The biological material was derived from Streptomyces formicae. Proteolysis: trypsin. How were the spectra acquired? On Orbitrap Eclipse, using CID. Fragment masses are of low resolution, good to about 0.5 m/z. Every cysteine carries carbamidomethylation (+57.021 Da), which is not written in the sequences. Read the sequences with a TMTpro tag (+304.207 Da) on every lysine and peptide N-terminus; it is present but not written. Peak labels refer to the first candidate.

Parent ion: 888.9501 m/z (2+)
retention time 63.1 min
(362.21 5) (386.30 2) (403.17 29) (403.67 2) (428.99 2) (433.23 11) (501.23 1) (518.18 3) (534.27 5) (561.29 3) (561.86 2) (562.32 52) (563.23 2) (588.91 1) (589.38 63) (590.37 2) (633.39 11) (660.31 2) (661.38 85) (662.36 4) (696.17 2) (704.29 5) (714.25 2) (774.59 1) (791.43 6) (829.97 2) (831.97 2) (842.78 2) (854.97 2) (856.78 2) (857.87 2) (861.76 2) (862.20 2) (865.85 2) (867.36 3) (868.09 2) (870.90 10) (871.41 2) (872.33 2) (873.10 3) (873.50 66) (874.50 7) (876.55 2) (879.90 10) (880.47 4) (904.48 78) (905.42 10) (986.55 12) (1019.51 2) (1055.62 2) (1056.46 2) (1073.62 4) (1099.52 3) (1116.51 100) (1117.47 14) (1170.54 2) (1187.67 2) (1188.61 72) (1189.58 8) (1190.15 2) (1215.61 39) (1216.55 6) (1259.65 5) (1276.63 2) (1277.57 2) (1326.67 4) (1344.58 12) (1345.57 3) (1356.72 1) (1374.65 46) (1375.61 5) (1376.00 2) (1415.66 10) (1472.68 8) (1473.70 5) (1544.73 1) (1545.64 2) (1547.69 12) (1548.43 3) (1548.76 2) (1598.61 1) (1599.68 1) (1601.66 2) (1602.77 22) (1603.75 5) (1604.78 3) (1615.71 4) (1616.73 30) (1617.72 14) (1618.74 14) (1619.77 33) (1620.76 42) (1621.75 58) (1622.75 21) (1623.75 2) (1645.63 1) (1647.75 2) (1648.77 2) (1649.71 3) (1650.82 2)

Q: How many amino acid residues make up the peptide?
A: 14 residues in total.

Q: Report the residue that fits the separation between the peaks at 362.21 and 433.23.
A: A residue mass of 71.04, that of alanine (A), matches the observed gap of 71.02.

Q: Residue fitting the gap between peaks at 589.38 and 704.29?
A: Delta = 114.91; match: aspartate (D) (residue mass 115.03).

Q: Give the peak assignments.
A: 403.17 [y3], 518.18 [y4], 589.38 [y5], 704.29 [y6], 791.43 [y7], 904.48 [y8], 1019.51 [y9], 1116.51 [y10], 1215.61 [y11], 1344.58 [y12], 1415.66 [y13], 362.21 [b1], 433.23 [b2], 562.32 [b3], 661.38 [b4], 873.50 [b6], 986.55 [b7], 1073.62 [b8], 1188.61 [b9], 1259.65 [b10], 1374.65 [b11], 1473.70 [b12], 1602.77 [b13], 1099.52 [y10-NH3], 1326.67 [y12-H2O], 1055.62 [b8-H2O], 534.27 [a3], 633.39 [a4], 879.90 [p-H2O++], 563.23 [b3 13C], 590.37 [y5 13C], 662.36 [b4 13C], 874.50 [b6 13C], 905.42 [y8 13C], 1056.46 [b8-H2O 13C], 1117.47 [y10 13C], 1189.58 [b9 13C], 1216.55 [y11 13C], 1345.57 [y12 13C], 1375.61 [b11 13C], 1603.75 [b13 13C]

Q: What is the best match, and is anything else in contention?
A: GAEVPDLSDADVER
Confidence: 99%

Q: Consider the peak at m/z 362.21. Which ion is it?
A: What appears at m/z 362.21 is b1, namely the first residue (G), charge 1+.

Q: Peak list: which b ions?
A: b1, b2, b3, b4, b6, b7, b8, b9, b10, b11, b12 and b13.

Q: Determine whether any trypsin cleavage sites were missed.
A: There are none.

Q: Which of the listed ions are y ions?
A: y3, y4, y5, y6, y7, y8, y9, y10, y11, y12 and y13.